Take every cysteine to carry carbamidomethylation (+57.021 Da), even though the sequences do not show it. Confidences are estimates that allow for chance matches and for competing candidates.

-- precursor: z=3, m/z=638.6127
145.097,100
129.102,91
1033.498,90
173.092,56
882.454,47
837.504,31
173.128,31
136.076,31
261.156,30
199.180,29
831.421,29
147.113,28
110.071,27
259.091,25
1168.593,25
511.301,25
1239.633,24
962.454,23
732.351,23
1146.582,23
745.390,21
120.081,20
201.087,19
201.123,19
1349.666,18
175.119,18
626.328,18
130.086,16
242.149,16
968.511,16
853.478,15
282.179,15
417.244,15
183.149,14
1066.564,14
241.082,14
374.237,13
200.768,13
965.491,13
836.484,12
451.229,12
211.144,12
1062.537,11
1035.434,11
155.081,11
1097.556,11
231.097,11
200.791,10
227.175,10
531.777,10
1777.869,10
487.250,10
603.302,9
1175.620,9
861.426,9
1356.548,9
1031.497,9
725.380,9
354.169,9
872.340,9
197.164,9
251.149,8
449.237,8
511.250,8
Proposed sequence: LIDTDPSHYSFEDSCK 0.90
Mods: only the fixed ones; Formula: C82H120N20O31S; Theoretical neutral mass: 1912.8149 Da; From protein: Uncharacterized protein LOC413056 (LOC413056, A0A7M7MY60); Location: 203-218; Taxon: Apis mellifera; Residues the ladder does not order: D3-D5, P6-Y9, S10-C15
Matched peaks:
m/z 129.102: y1-H2O
m/z 136.076: Imm-Y
m/z 199.180: a2
m/z 147.113: y1
m/z 110.071: Imm-H
m/z 120.081: Imm-F
m/z 130.086: y1-NH3
m/z 227.175: b2
m/z 861.426: b8-H2O
m/z 1356.548: y11
m/z 872.340: y7

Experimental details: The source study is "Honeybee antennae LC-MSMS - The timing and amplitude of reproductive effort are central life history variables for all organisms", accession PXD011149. The sample was prepared from Apis mellifera. Digestion was done with trypsin. Which instrument? Q Exactive.